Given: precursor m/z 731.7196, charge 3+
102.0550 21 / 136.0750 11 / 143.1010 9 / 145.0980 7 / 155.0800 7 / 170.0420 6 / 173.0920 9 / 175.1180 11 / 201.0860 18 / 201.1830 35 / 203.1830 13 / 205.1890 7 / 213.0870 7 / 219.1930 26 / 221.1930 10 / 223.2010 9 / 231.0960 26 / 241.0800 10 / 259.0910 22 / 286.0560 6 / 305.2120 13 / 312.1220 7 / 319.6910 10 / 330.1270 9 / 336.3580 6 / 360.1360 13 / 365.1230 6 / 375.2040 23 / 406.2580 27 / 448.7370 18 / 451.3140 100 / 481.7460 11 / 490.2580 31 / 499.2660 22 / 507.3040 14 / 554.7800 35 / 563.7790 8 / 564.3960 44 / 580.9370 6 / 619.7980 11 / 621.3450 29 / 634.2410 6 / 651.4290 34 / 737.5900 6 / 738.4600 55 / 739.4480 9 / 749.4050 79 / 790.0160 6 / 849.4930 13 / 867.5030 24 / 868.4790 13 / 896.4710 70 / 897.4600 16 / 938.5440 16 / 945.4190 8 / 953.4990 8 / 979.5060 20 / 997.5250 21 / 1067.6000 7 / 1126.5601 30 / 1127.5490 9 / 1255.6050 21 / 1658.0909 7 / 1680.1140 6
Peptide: (itraq8)-TTNQFTEEAESSLK(itraq8) - 99%
Modifications: an iTRAQ 8-plex tag on the N-terminus and an iTRAQ 8-plex tag on K14 | Formula: C80[13C]14H153N23[15N]2O34 | Error: -2.4 ppm | Bonds covered: 13 of 13 | Source protein: ATP synthase subunit alpha, chloroplastic (atpA, A0T0F1) | Organism: Phaeodactylum tricornutum | Precursor neutral mass: 2192.137 Da | Residues the ladder does not order: none
Labelled peaks: y1 451.31, b4 749.41, b5 896.47, y4 738.46, y2 564.40, y3 651.43, b7 1126.56, b3 621.35, b1 406.26, internal-TE 231.10, y5 867.50, internal-EE 259.09, immonium E 102.06, b8 1255.61, b6 997.53, b6-H2O 979.51, internal-EA 201.09, y6 938.54, b2 507.30, internal-TEE 360.14, y5-H2O 849.49, a5 868.48, cleaved tag 305.21, internal-EE-H2O 241.08, internal-EA-CO 173.09, internal-EEA 330.13, internal-TE-H2O 213.09

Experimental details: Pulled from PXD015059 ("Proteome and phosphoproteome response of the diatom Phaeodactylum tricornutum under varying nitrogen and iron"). Taxon: Phaeodactylum tricornutum. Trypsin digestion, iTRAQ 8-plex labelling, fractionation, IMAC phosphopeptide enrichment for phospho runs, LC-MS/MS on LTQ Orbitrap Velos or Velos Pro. Recorded for this sample: material: cells. Enzyme used for proteolysis: trypsin. Measurements were performed with LTQ Orbitrap Velos as the instrument.